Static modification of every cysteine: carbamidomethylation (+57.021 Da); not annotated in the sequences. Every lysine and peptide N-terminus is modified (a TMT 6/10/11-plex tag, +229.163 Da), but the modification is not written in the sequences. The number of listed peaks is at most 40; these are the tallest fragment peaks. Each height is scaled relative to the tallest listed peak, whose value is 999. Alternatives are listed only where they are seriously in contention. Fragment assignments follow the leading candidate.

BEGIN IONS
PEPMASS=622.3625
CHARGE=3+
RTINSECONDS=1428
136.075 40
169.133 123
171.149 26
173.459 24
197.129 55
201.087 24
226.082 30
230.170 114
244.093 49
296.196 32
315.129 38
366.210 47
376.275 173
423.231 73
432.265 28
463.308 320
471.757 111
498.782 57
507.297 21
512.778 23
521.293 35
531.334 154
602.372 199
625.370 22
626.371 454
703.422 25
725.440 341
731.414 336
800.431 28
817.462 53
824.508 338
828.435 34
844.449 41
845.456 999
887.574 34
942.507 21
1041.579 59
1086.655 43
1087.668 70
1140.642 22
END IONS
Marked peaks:
376.275 y1 +K
463.308 y2 +S
626.371 y3 +Y
725.440 y4 +V
824.508 y5 +V
432.265 b2 +TT
531.334 b3 +V
602.372 b4 +A
731.414 b5 +E
845.456 b6 +N
942.507 b7 +P
1041.579 b8 +V
1140.642 b9 +V
828.435 b6-NH3
703.422 a5
817.462 a6
169.133 int. PV-CO
197.129 int. PV
201.087 int. AE
226.082 int. EN-H2O
244.093 int. EN
296.196 int. PVV
315.129 int. AEN
136.075 Imm-Y
230.170 intact tag
Possible identities:
- TTVAENPVVVYSK (prob. 0.99)
Modifications: only the fixed ones; Formula: C79[13C]8H143N17[15N]2O25; Share of listed intensity explained: 86%; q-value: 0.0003; Measured neutral mass: 1864.066 Da

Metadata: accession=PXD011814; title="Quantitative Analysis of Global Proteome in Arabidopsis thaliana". Sampled organism(s): Arabidopsis thaliana. Recorded for this sample: material: seedling. The protease here was trypsin. Tandem mass spectra were obtained on Q Exactive by means of HCD fragmentation.